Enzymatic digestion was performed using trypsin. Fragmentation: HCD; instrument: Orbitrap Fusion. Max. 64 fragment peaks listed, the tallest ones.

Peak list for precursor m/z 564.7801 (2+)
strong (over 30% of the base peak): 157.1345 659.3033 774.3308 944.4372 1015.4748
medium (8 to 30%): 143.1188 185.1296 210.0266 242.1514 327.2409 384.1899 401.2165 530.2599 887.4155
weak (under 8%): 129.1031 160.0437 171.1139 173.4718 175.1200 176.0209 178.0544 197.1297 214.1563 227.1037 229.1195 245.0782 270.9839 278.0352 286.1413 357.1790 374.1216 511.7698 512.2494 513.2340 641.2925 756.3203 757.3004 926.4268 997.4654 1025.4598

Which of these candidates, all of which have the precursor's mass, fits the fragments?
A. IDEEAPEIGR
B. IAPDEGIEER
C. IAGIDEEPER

C.

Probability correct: 0.99
Fragment matches: y1 (175.1200), y3 (401.2165), y4 (530.2599), y5 (659.3033), y6 (774.3308), y7 (887.4155), y8 (944.4372), y9 (1015.4748), b2 (185.1296), b3 (242.1514), y3-NH3 (384.1899), y4-H2O (512.2494), y4-NH3 (513.2340), y5-H2O (641.2925), y6-H2O (756.3203), y6-NH3 (757.3004), y8-H2O (926.4268), y9-H2O (997.4654), a2 (157.1345), a3 (214.1563), int. GI-CO (143.1188), int. GI (171.1139), int. EP (227.1037), int. ID (229.1195), int. DE (245.0782), int. GID (286.1413), int. AGID (357.1790), int. DEE (374.1216)